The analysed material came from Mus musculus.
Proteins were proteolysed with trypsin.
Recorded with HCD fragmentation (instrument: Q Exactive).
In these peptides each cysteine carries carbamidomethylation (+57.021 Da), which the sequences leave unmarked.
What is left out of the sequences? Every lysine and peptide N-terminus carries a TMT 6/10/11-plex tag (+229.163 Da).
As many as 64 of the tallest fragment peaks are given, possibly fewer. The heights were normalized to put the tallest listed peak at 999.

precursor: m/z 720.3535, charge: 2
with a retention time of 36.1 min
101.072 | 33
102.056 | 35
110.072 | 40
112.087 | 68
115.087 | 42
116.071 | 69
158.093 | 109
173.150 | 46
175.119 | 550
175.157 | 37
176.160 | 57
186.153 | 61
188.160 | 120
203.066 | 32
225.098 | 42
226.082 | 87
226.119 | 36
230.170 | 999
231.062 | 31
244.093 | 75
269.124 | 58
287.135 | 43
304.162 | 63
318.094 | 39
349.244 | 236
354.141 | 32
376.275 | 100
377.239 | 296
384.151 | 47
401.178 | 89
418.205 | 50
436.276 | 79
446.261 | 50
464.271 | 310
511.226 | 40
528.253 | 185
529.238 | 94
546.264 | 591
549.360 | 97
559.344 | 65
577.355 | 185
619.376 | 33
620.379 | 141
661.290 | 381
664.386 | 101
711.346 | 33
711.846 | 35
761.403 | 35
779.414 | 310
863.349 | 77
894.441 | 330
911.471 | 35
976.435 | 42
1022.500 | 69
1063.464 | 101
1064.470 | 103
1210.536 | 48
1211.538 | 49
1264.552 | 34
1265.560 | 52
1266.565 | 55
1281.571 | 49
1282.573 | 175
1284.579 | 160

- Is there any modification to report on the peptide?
  No, none.

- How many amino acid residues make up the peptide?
  10 residues.

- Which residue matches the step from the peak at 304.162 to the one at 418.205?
  Difference 114.043, in line with asparagine (N) (residue mass 114.043).

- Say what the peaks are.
  * 175.12 = y1
* 304.16 = y2
* 418.21 = y3
* 546.26 = y4
* 661.29 = y5
* 863.35 = y7
* 976.44 = y8
* 1063.46 = y9
* 377.24 = b1
* 464.27 = b2
* 577.36 = b3
* 664.39 = b4
* 779.41 = b5
* 894.44 = b6
* 1022.50 = b7
* 158.09 = y1-NH3
* 287.14 = y2-NH3
* 401.18 = y3-NH3
* 528.25 = y4-H2O
* 529.24 = y4-NH3
* 446.26 = b2-H2O
* 559.34 = b3-H2O
* 761.40 = b5-H2O
* 349.24 = a1
* 436.28 = a2
* 549.36 = a3
* 711.35 = precursor-H2O²⁺
* 711.85 = precursor-NH3²⁺
* 203.07 = internal-SD
* 231.06 = internal-DD
* 244.09 = internal-DQ
* 318.09 = internal-SDD
* 101.07 = Q immonium
* 102.06 = E immonium
* 112.09 = R-NH3 immonium
* 230.17 = whole tag
* 1064.47 = y9+i

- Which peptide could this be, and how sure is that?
  FSLSDDQNER 0.99

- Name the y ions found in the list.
  y1, y2, y3, y4, y5, y7, y8 and y9.

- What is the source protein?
  Microtubule-associated protein (Map4, A0A0G2JFH2), residues 950 to 959.